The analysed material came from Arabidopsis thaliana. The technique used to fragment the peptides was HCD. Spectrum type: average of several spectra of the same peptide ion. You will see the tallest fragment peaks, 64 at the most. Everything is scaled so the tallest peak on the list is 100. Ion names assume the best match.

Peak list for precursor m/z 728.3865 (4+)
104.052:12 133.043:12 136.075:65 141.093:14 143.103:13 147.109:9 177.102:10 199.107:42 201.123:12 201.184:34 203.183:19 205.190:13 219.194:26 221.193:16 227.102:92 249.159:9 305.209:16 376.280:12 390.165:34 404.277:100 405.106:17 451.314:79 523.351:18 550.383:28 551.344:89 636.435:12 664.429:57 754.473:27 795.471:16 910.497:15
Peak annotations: 451.314 y1 +K[+304.2054]; 550.383 y2 +V; 754.473 y4 +GF; 404.277 b1 +[+304.2054]-V; 551.344 b2 +F; 664.429 b3 +I; 795.471 b4 +M; 910.497 b5 +D; 376.280 a1; 523.351 a2; 636.435 a3; 199.107 int PE-CO; 227.102 int PE; 390.165 int PEY; 405.106 int C[+57.0215]ED; 104.052 imm(M); 133.043 imm(C(cam)); 136.075 imm(Y); 305.209 tag ion
Candidate: [+304.2054]-VFIMDNC[+57.0215]EDIIPEYLGFVK[+304.2054]
Match probability: 90%
Explained intensity: 81%
Order not fixed by the main ion series: N6-L15, G16-F17